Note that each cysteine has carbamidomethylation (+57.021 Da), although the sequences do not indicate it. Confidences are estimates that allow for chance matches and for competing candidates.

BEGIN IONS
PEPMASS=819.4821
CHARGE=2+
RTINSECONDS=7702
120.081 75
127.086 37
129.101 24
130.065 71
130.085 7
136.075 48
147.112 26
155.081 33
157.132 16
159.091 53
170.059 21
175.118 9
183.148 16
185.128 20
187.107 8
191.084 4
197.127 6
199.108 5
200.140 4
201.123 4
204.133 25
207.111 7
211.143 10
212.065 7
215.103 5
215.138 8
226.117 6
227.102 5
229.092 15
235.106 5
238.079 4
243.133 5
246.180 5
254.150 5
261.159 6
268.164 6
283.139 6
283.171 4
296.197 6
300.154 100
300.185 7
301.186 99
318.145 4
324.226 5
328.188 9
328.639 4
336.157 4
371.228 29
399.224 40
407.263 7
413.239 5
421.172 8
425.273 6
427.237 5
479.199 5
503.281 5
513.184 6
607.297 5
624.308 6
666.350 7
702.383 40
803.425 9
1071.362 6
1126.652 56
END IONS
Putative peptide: AIDVIPLLTPVVMEK
Est. probability: 99%
PTMs: none
Theoretical neutral mass: 1636.9474 Da
Precursor error: +1.4 ppm
Share of listed intensity explained: 35%
Backbone bonds with an ion: 7 of 14
Fragment assignments:
- 147.112: y1 +K
- 702.383: y6
- 803.425: y7 +T
- 1126.652: y10 +PLL
- 185.128: b2 +AI
- 300.154: b3 +D
- 399.224: b4 +V
- 129.101: y1-H2O
- 130.085: y1-NH3
- 157.132: a2
- 371.228: a4
- 296.197: internal PVV
- 324.226: internal IPL
- 425.273: internal PLLT
- 427.237: internal PVVM

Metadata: Sample: Glycine max. Experimental condition: material: leaf; setting: growth chamber, vermiculite; time: 28 days after planting. Proteolytic enzyme: trypsin. The measurements were made on Q Exactive HF.